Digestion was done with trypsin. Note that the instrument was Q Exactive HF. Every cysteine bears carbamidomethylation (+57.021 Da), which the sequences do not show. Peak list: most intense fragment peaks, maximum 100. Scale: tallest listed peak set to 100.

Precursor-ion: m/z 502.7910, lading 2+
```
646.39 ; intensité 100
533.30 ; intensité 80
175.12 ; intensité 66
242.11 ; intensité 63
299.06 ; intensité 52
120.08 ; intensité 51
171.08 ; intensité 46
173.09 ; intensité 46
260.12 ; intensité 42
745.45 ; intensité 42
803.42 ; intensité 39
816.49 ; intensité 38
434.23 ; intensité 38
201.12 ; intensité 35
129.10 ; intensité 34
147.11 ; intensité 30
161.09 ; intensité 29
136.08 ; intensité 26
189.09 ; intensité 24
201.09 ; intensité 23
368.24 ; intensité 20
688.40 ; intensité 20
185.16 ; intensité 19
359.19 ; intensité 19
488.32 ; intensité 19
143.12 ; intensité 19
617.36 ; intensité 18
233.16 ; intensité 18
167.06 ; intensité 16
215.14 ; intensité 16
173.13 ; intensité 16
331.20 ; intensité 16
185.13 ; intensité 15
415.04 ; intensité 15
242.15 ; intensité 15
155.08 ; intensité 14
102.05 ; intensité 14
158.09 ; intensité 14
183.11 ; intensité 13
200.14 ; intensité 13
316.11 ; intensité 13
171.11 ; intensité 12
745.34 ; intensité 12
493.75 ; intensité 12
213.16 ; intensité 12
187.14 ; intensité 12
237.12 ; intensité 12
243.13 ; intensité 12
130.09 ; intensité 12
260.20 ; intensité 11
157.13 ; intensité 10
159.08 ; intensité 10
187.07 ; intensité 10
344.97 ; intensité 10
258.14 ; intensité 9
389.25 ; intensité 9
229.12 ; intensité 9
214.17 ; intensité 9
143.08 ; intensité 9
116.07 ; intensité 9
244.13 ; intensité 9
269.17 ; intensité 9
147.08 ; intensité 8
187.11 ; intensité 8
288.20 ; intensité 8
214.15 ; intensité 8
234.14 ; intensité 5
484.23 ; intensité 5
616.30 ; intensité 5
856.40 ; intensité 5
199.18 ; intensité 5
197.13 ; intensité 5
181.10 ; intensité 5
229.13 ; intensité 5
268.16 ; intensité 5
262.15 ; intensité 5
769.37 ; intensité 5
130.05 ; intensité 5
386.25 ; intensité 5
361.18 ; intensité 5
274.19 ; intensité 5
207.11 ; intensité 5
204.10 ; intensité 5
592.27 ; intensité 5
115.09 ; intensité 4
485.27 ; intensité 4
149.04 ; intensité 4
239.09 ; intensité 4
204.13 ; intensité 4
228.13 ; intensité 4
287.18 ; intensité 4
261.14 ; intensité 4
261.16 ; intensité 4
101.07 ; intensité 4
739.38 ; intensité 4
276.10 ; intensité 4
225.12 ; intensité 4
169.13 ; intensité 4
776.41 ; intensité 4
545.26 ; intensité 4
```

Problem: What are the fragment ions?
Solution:
- 158.09: y1-17
- 161.09: a2
- 171.08: b2-18
- 175.12: y1
- 189.09: b2
- 229.13: y2-17
- 242.11: b3-18
- 258.14: internal SAV
- 260.12: b3
- 331.20: a4
- 359.19: b4
- 434.23: y4
- 533.30: y5
- 646.39: y6
- 745.45: y7
- 816.49: y8

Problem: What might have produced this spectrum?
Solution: TSAVIVSTAR (confidence 99%)